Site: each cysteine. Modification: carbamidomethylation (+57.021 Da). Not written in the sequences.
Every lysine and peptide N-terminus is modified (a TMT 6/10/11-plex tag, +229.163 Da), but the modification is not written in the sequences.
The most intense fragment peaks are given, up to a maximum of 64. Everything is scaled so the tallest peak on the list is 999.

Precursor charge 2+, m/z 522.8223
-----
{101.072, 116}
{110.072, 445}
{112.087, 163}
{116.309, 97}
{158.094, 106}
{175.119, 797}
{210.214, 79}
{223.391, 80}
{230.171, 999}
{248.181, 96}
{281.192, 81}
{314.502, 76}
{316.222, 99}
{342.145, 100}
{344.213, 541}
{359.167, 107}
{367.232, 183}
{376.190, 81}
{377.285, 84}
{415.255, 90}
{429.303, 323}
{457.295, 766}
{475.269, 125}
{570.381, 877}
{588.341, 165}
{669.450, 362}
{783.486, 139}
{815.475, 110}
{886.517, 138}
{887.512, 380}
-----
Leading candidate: NILVNSR - almost certain, 99%
Chemical formula: C42[13C]4H82N13[15N]O13 | Precursor error: +1.0 ppm | Matched intensity: 72% | Bonds covered: 6 of 6 | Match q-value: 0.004 | Termini: one end was not made by the enzyme | Order taken from the database: none
Peak annotations:
-----
{101.072, 116} [n/a]
{110.072, 445} [n/a]
{112.087, 163} [immonium R-NH3]
{116.309, 97} [n/a]
{158.094, 106} [y1-NH3]
{175.119, 797} [y1]
{210.214, 79} [n/a]
{223.391, 80} [n/a]
{230.171, 999} [whole tag]
{248.181, 96} [n/a]
{281.192, 81} [n/a]
{314.502, 76} [n/a]
{316.222, 99} [a1]
{342.145, 100} [n/a]
{344.213, 541} [b1]
{359.167, 107} [y3-NH3]
{367.232, 183} [n/a]
{376.190, 81} [y3]
{377.285, 84} [n/a]
{415.255, 90} [n/a]
{429.303, 323} [a2]
{457.295, 766} [b2]
{475.269, 125} [y4]
{570.381, 877} [b3]
{588.341, 165} [y5]
{669.450, 362} [b4]
{783.486, 139} [b5]
{815.475, 110} [n/a]
{886.517, 138} [n/a]
{887.512, 380} [n/a]
-----

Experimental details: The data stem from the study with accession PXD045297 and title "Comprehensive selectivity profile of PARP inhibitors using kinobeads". The specimen is from Homo sapiens. The sample: material: lysate mix of HEK293, K-562, HepG2 cells and placenta; method: kinobeads pull-down, TMT labelled. Protein digestion was performed with trypsin.